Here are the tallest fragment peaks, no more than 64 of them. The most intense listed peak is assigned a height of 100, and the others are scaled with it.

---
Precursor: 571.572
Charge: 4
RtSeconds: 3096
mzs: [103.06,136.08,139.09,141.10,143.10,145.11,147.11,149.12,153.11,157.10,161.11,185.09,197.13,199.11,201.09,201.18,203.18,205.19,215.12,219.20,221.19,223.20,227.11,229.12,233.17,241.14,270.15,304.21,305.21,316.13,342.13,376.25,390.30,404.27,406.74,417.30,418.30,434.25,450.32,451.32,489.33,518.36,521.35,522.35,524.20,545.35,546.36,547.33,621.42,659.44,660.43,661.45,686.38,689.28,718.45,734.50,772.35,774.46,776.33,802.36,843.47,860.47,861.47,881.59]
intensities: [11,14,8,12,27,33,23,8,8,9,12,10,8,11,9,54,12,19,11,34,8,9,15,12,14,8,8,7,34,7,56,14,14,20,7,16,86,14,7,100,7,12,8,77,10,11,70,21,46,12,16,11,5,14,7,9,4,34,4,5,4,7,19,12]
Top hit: [+304.2054]-LQLDSPEDAEFIVAK[+304.2054] - secure
Formula: C89[13C]14H167N23[15N]2O32
Calculated monoisotopic mass: 2282.2619 Da
Share of listed intensity explained: 43%
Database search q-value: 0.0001
From protein: 26S proteasome non-ATPase regulatory subunit 3 (PSMD3, O43242)
Position in protein: 426-440
Order taken from the database: S5-E10
Annotated peaks: y1 = 451.32; b1 = 418.30; y2 = 522.35; b2 = 546.36; y3 = 621.42; b4 = 774.46; intact tag = 305.21; internal PEDAEF = 689.28; a1 = 390.30; b3 = 659.44; a2 = 518.36; y5 = 881.59; y4 = 734.50; y13-H2O^2 = 860.47

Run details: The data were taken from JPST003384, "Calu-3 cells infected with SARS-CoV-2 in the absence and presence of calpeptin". The sample was taken from Homo sapiens. Digested with trypsin. The instrument used was TripleTOF 5600.